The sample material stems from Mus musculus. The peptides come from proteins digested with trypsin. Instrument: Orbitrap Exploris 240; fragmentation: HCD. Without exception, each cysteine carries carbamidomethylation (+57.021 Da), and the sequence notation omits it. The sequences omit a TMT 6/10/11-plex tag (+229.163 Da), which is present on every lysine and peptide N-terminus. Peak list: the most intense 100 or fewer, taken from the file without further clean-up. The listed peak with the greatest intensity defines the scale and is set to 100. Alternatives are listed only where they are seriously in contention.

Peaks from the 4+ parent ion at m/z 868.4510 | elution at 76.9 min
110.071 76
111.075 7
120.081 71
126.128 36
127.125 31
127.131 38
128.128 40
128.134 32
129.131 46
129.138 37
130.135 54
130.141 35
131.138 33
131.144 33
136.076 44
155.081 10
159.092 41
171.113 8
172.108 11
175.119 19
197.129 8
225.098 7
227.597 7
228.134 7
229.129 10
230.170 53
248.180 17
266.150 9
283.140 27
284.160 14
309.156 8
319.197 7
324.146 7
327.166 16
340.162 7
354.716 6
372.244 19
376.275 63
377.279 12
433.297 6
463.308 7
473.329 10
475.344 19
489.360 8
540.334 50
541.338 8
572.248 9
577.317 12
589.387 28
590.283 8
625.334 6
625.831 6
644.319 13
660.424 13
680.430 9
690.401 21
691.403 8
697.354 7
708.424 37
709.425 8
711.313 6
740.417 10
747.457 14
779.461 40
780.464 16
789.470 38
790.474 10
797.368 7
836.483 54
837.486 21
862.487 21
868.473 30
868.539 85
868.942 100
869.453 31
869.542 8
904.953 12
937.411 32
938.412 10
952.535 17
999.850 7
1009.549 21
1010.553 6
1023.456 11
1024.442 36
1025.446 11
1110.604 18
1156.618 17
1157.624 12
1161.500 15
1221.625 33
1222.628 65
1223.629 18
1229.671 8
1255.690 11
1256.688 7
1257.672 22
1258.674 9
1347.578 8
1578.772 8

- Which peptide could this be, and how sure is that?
  AAPAPAAGPGQMSFTFASPTQVFFDSANVK
Estimated confidence: 0.99

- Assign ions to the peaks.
  376.28 (y1 +K) | 475.34 (y2 +V) | 589.39 (y3 +N) | 660.42 (y4 +A) | 747.46 (y5 +S) | 862.49 (y6 +D) | 1009.55 (y7 +F) | 1156.62 (y8 +F) | 1255.69 (y9 +V) | 372.24 (b2 +AA) | 540.33 (b4 +PA) | 708.42 (b6 +PA) | 779.46 (b7 +A) | 836.48 (b8 +G) | 680.43 (a6) | 266.15 (internal PAP) | 283.14 (internal PGQ) | 309.16 (internal PTQ-H2O) | 327.17 (internal PTQ) | 340.16 (internal GPGQ) | 120.08 (imm(F)) | 230.17 (whole tag) | 126.13 (tag reporter) | 127.13 (tag reporter) | 127.13 (tag reporter) | 128.13 (tag reporter) | 128.13 (tag reporter) | 129.13 (tag reporter) | 129.14 (tag reporter) | 130.14 (tag reporter) | 130.14 (tag reporter) | 131.14 (tag reporter) | 131.14 (tag reporter) | 377.28 (y1 M+1) | 541.34 (b4 M+1) | 709.43 (b6 M+1) | 780.46 (b7 M+1) | 837.49 (b8 M+1) | 1010.55 (y7 M+1) | 1157.62 (y8 M+1) | 1256.69 (y9 M+1)